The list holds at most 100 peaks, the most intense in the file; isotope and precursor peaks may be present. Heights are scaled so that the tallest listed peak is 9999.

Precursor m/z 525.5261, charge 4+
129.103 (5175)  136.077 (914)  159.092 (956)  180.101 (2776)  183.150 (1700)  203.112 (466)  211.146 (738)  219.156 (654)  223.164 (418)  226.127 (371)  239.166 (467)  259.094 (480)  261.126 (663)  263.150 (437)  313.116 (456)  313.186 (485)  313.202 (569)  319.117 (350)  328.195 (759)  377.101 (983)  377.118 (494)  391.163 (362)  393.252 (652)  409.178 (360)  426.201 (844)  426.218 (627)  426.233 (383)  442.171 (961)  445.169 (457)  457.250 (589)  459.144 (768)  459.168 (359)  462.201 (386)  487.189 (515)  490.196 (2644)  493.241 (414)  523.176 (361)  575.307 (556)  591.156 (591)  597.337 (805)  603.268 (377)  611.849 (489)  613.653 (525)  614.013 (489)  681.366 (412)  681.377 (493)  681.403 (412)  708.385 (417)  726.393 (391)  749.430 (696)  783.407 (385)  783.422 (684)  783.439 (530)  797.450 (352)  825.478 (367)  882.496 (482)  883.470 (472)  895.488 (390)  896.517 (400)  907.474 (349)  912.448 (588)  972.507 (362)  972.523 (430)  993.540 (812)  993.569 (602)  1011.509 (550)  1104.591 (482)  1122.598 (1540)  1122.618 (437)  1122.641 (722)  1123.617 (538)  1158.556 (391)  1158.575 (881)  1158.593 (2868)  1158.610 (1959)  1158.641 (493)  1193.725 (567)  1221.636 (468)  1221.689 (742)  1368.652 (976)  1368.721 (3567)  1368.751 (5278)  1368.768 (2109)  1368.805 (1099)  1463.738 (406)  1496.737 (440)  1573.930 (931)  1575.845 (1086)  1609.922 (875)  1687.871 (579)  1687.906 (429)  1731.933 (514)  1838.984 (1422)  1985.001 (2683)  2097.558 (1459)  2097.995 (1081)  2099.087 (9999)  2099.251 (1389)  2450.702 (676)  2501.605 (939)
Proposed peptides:
1. LM(+15.99)NDIKPIWQRPSKEVE (strong)
Modifications: oxidation on M2; Molecular formula: C93H151N25O28S; Calculated monoisotopic mass: 2098.0881 Da; Precursor error: -6.1 ppm; Bond coverage: 7 of 16; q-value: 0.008; Protein: Endoplasmin (HSP90B1, P14625); Position in protein: 335-351; Protein's organism: Homo sapiens; Precursor neutral mass: 2098.075 Da; Stretches of unproven order: L1-M2, N3-D4, P7-I8, Q10-K14, E15-E17
Interpreted peaks: imm(W) = 159.092, b2+ = 261.126, a4+ = 462.201, b4+ = 490.196, b14+++ = 575.307, b5+ = 603.268, y15+++ = 613.653, y8+ = 972.507, y9+ = 1158.593, y11+ = 1368.721, y13+ = 1609.922, y15+ = 1838.984, precursor+ = 2099.087

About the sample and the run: This one is from Homo sapiens. Recorded for this sample: run type: fraction series; strain: IHW09072; material: HLA-homozygous B lymphoblastoid cells; medium: RPMI with 15% fetal bovine serum and sodium pyruvate; extract: HLA-DQ-bound peptides (SPVL3 antibody affinity eluate); fraction: RP-HPLC fraction 21. The experiment did not involve protease digestion of the sample. Spectra were acquired on TripleTOF 5600.